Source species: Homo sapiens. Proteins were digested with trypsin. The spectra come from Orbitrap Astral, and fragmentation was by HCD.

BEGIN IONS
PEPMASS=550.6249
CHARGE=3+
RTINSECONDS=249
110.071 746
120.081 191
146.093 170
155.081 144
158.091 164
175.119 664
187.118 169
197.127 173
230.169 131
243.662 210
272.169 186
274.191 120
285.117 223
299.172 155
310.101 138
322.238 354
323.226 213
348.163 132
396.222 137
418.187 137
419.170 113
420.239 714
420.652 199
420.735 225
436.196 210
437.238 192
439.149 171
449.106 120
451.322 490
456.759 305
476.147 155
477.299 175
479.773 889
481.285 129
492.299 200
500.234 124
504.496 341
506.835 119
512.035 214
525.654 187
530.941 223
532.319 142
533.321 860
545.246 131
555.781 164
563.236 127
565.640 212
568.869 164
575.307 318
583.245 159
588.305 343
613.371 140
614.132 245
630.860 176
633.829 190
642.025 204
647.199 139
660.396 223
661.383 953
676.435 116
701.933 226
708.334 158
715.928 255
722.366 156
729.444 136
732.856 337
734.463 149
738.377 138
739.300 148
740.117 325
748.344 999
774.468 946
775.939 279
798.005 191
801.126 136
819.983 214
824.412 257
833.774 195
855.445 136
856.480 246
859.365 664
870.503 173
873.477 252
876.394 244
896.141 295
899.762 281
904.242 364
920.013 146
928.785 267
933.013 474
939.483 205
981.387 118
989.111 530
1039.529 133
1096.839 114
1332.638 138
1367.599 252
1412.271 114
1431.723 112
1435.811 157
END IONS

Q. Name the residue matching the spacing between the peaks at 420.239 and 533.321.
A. The step is 113.082; leucine or isoleucine (L/I) has residue mass 113.084 and matches it.

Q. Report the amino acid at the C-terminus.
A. Residue: arginine (R).

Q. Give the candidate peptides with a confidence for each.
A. (+304.21)-DLQLQC(+57.02)EANVR (prob. 0.99)

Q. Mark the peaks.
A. y6 at 748.34 | b3 at 661.38 | b4 at 774.47 | b2 at 533.32 | b1 at 420.24 | y1 at 175.12 | y7-NH3 at 859.37 | y5 at 588.31 | y7 at 876.39 | y1-NH3 at 158.09 | y2 at 274.19

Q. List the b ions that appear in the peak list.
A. b1, b2, b3 and b4.

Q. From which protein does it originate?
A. STE20-like serine/threonine-protein kinase (SLK, Q9H2G2), residues 1133 to 1143.